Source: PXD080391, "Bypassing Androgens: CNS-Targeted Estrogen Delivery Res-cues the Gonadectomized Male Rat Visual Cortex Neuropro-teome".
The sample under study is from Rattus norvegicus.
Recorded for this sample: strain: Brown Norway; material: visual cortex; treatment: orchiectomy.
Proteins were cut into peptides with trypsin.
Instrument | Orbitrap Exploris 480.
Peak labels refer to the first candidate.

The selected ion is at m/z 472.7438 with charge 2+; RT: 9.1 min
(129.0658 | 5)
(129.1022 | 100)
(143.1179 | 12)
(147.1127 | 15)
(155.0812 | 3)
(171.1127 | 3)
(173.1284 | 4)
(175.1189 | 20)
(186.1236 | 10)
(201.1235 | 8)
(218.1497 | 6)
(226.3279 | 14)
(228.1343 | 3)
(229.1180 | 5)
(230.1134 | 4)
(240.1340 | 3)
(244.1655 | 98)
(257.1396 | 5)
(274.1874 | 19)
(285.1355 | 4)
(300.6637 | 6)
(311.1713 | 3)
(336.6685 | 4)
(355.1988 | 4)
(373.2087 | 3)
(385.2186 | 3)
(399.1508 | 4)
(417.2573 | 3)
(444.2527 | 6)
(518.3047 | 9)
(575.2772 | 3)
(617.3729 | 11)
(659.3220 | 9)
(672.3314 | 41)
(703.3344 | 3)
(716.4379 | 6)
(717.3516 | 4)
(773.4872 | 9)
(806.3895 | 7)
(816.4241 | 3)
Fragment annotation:
y1	175.12
y2	274.19
y5	575.28
y6	672.33
y6++	336.67
Leading candidate: SGKPGEDVR
Probability: 0.98
PTMs: none | Calculated mass: 943.4723 Da | Precursor mass error: +0.8 ppm | Explained intensity: 18% | Backbone bonds with an ion: 4 of 8 | Organism: Rattus norvegicus | Neutral mass: 943.473 Da
Likely also present: GATVVTGGKR, charge 2, m/z 473.28; its peaks: b2 129.07, b3 230.11, y4 417.26, y5 518.30, y6 617.37, y7 716.44